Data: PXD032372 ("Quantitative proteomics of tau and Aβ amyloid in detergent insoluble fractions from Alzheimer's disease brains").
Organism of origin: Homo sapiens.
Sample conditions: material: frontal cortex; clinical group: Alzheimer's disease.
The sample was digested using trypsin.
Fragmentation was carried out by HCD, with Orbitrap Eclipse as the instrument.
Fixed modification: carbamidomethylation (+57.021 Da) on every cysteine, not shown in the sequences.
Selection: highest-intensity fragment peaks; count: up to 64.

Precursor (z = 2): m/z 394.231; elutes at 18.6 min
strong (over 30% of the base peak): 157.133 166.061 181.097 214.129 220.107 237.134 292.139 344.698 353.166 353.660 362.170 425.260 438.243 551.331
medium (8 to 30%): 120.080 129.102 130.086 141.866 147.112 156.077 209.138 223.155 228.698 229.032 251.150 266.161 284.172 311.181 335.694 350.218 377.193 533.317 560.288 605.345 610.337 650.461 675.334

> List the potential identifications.
VHLPGHK
Assignment confidence: secure, 99%
Could also be: n/a

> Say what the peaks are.
147.112 is y1, 284.172 is y2, 438.243 is y4, 551.331 is y5, 344.698 is y6(2+), 237.134 is b2, 350.218 is b3, 129.102 is y1-H2O, 130.086 is y1-NH3, 266.161 is y2-H2O, 209.138 is a2, 292.139 is PGH internal

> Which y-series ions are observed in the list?
y1, y2, y4, y5 and y6.

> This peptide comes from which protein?
YLP motif-containing protein 1 (YLPM1, P49750), residues 311 to 317.